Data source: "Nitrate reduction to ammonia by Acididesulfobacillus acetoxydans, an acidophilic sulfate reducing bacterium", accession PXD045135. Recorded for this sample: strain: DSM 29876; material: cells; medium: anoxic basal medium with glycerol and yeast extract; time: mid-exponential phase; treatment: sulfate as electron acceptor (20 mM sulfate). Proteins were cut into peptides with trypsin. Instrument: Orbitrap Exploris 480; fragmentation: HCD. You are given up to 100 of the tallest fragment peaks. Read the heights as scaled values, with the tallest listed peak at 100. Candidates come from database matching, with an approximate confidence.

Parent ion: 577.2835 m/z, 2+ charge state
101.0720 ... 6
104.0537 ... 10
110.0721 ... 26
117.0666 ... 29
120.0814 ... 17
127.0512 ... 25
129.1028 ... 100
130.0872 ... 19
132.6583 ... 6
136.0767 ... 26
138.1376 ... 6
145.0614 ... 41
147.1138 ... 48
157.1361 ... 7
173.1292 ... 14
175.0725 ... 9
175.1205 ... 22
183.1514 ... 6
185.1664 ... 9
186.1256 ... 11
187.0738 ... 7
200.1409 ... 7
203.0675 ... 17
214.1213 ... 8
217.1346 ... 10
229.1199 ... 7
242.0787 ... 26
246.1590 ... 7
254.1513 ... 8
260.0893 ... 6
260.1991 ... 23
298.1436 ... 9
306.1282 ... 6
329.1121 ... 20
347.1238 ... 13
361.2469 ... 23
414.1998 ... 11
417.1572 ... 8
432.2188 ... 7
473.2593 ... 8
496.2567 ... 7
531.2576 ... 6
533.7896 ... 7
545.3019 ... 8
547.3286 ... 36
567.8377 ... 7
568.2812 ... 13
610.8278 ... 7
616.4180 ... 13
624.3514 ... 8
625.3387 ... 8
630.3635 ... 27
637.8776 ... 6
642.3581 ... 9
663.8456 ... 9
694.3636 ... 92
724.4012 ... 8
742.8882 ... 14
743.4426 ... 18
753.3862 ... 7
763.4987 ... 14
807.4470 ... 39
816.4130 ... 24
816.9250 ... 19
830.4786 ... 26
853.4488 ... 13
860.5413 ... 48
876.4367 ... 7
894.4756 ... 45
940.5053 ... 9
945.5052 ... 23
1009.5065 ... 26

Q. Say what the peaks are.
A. 129.1028 [y1-H2O+] | 694.3636 [y5+] | 147.1138 [y1+] | 894.4756 [y7+] | 145.0614 [b2+] | 807.4470 [y6+] | 547.3286 [y4+] | 117.0666 [a2+] | 630.3635 [y5-CH4SO+] | 242.0787 [b3-H2O+] | 830.4786 [y7-CH4SO+] | 1009.5065 [y8+] | 127.0512 [b2-H2O+] | 361.2469 [y3+] | 945.5052 [y8-CH4SO+] | 260.1991 [y2+] | 329.1121 [b4-H2O+] | 130.0872 [y1-NH3+] | 203.0675 [internal-SD] | 347.1238 [b4+] | 568.2812 [precursor-H2O++] | 104.0537 [immonium M] | 175.0725 [internal-SD-CO] | 496.2567 [y8-H2O++] | 260.0893 [b3+]

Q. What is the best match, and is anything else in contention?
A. GSDSIM[Oxidation]WTLK [very high, 99%]

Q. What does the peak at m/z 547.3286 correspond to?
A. The peak at m/z 547.3286 is y4+: the last 4 residues (WTLK), charge 1+.

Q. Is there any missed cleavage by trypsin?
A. No.